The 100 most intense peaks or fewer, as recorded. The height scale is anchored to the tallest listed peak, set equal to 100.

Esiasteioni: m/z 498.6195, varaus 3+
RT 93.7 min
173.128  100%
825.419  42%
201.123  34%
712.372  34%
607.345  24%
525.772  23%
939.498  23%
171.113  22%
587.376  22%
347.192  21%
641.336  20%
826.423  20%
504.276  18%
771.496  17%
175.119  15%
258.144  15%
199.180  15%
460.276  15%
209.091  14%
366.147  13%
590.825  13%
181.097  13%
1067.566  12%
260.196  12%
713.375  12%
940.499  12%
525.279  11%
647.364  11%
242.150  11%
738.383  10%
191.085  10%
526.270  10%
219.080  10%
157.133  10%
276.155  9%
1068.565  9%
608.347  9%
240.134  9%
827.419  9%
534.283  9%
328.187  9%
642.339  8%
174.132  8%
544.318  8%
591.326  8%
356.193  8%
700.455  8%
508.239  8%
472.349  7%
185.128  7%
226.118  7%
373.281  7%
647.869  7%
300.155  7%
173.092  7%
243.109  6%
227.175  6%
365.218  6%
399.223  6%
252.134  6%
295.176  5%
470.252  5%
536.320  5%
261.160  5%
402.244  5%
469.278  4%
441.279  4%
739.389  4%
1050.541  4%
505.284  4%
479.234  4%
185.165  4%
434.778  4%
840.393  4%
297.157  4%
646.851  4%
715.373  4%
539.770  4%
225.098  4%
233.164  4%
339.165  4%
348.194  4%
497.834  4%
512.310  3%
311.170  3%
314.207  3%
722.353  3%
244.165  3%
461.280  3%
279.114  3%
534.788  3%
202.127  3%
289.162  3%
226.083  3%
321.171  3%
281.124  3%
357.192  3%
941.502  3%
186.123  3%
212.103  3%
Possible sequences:
1. TVILQNIAHSIER [0.99]
Modifications: none | Molecular formula: C65H112N20O20 | Monoisotopic mass: 1492.8362 Da | Precursor error: +0.3 ppm | Bonds covered: 8 of 12 | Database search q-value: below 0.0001 | Source protein: Transcription termination factor Rho (rho, Q5LLM8) | Organism: Ruegeria pomeroyi
Marked peaks: 173.128 a(2), 174.132 a(2) M+1, 175.119 y(1), 201.123 b(2), 202.127 b(2) M+1, 314.207 b(3), 321.171 y(5)^2, 356.193 internal LQN, 469.278 internal ILQN, 470.252 y(8)^2, 504.276 y(4), 505.284 y(4) M+1, 525.279 y(9)-18^2, 525.772 y(9)-17^2, 526.270 y(9)-17^2 M+1, 534.283 y(9)^2, 534.788 y(9)^2 M+1, 590.825 y(10)^2, 591.326 y(10)^2 M+1, 641.336 y(5), 642.339 y(5) M+1, 647.364 y(11)^2, 647.869 y(11)^2 M+1, 712.372 y(6), 713.375 y(6) M+1, 939.498 y(8), 940.499 y(8) M+1, 941.502 y(8) M+2, 1050.541 y(9)-17, 1067.566 y(9), 1068.565 y(9) M+1

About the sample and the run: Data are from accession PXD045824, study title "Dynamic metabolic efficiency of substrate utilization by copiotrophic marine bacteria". Species listed for the study: Alteromonas macleodii and Ruegeria pomeroyi DSS-3. The sample: strain: DSS-3; material: cells; medium: acetate. The proteins underwent trypsin digestion. Data were collected on Orbitrap Fusion.